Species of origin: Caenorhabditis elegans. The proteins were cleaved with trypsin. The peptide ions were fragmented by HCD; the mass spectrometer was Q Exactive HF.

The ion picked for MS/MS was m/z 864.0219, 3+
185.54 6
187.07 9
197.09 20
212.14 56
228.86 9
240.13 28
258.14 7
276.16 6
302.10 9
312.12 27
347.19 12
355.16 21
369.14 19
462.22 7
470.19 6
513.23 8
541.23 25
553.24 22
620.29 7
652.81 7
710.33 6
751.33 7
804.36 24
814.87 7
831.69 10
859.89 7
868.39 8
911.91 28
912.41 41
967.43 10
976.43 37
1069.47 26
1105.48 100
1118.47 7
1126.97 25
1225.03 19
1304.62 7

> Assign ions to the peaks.
GE internal 187.07
b3-H3PO4 240.13
y2-H2O 258.14
y2 276.16
DGE internal 302.10
y3 347.19
b4-H3PO4 355.16
y4 462.22
b6-H3PO4 541.23
y10^2+ 553.24
y6 620.29
y12^2+ 652.81
y13^2+ 710.33
y7 751.33
y15^2+ 804.36
y16-NH3^2+ 859.89
y16^2+ 868.39
y17^2+ 911.91
y17^2+ M+1 912.41
y18-H2O^2+ 967.43
y18^2+ 976.43
y20^2+ 1069.47
y10 1105.48
y21-NH3^2+ 1118.47
y21^2+ 1126.97
y12 1304.62

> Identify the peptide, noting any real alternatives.
AS[Phospho]VDGEESQSTDAKPQEMSADAEK
Conf.: 99%
Not ruled out: -